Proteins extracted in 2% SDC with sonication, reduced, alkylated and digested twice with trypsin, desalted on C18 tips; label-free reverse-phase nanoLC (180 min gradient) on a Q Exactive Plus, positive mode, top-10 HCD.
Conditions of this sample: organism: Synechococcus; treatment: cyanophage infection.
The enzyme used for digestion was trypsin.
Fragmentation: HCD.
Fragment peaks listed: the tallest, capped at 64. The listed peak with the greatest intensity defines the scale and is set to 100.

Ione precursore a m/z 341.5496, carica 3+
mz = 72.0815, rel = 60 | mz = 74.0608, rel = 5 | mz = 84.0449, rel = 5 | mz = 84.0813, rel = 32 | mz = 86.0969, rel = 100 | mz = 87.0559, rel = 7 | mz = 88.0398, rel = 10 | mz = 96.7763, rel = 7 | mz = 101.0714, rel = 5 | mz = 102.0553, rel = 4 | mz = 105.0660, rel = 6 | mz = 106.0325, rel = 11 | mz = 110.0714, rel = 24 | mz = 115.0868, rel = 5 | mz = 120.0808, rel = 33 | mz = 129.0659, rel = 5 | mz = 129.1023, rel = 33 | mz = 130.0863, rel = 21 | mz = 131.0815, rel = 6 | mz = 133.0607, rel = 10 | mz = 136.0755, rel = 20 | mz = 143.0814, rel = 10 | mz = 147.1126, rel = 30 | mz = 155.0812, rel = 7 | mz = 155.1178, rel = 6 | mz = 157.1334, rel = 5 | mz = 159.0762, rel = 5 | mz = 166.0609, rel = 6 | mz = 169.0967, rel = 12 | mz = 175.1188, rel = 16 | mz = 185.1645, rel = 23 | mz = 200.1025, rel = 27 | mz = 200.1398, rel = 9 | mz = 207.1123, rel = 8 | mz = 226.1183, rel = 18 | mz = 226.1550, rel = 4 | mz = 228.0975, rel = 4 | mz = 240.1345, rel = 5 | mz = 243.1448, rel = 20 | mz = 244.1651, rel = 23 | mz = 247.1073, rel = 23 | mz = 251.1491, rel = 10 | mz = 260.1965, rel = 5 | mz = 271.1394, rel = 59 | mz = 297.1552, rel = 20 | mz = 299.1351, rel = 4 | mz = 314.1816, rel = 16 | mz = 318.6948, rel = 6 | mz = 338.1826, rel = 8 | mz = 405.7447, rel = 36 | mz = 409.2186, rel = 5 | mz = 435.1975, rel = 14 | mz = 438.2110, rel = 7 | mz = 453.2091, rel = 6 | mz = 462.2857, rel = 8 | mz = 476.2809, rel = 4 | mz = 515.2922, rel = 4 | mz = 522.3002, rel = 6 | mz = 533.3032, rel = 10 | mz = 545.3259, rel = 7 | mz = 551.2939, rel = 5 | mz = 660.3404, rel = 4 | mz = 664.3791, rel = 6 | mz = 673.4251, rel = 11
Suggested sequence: VIHKGDLLK
Probability correct: 0.99
Runners-up: none close
Modified residues: none
Calculated monoisotopic mass: 1021.6284 Da
Error: -1.4 ppm
Intensity explained: 44%
Cleavages seen: 6 of 8
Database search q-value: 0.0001
Assignments:
mz = 72.0815, rel = 60, annotation = immonium V | mz = 74.0608, rel = 5, annotation = y1(2+) | mz = 84.0449, rel = 5, annotation = n/a | mz = 84.0813, rel = 32, annotation = immonium K-NH3 | mz = 86.0969, rel = 100, annotation = immonium L/I | mz = 87.0559, rel = 7, annotation = n/a | mz = 88.0398, rel = 10, annotation = immonium D | mz = 96.7763, rel = 7, annotation = n/a | mz = 101.0714, rel = 5, annotation = n/a | mz = 102.0553, rel = 4, annotation = n/a | mz = 105.0660, rel = 6, annotation = n/a | mz = 106.0325, rel = 11, annotation = n/a | mz = 110.0714, rel = 24, annotation = immonium H | mz = 115.0868, rel = 5, annotation = n/a | mz = 120.0808, rel = 33, annotation = n/a | mz = 129.0659, rel = 5, annotation = n/a | mz = 129.1023, rel = 33, annotation = y1-H2O | mz = 130.0863, rel = 21, annotation = y1-NH3 | mz = 131.0815, rel = 6, annotation = n/a | mz = 133.0607, rel = 10, annotation = n/a | mz = 136.0755, rel = 20, annotation = n/a | mz = 143.0814, rel = 10, annotation = n/a | mz = 147.1126, rel = 30, annotation = y1 | mz = 155.0812, rel = 7, annotation = n/a | mz = 155.1178, rel = 6, annotation = n/a | mz = 157.1334, rel = 5, annotation = n/a | mz = 159.0762, rel = 5, annotation = n/a | mz = 166.0609, rel = 6, annotation = n/a | mz = 169.0967, rel = 12, annotation = n/a | mz = 175.1188, rel = 16, annotation = n/a | mz = 185.1645, rel = 23, annotation = a2 | mz = 200.1025, rel = 27, annotation = n/a | mz = 200.1398, rel = 9, annotation = n/a | mz = 207.1123, rel = 8, annotation = n/a | mz = 226.1183, rel = 18, annotation = n/a | mz = 226.1550, rel = 4, annotation = n/a | mz = 228.0975, rel = 4, annotation = n/a | mz = 240.1345, rel = 5, annotation = n/a | mz = 243.1448, rel = 20, annotation = n/a | mz = 244.1651, rel = 23, annotation = n/a | mz = 247.1073, rel = 23, annotation = n/a | mz = 251.1491, rel = 10, annotation = n/a | mz = 260.1965, rel = 5, annotation = y2 | mz = 271.1394, rel = 59, annotation = n/a | mz = 297.1552, rel = 20, annotation = n/a | mz = 299.1351, rel = 4, annotation = n/a | mz = 314.1816, rel = 16, annotation = n/a | mz = 318.6948, rel = 6, annotation = n/a | mz = 338.1826, rel = 8, annotation = n/a | mz = 405.7447, rel = 36, annotation = y7(2+) | mz = 409.2186, rel = 5, annotation = n/a | mz = 435.1975, rel = 14, annotation = n/a | mz = 438.2110, rel = 7, annotation = internal HKGD | mz = 453.2091, rel = 6, annotation = n/a | mz = 462.2857, rel = 8, annotation = y8(2+) | mz = 476.2809, rel = 4, annotation = n/a | mz = 515.2922, rel = 4, annotation = n/a | mz = 522.3002, rel = 6, annotation = n/a | mz = 533.3032, rel = 10, annotation = n/a | mz = 545.3259, rel = 7, annotation = y5 | mz = 551.2939, rel = 5, annotation = n/a | mz = 660.3404, rel = 4, annotation = n/a | mz = 664.3791, rel = 6, annotation = n/a | mz = 673.4251, rel = 11, annotation = y6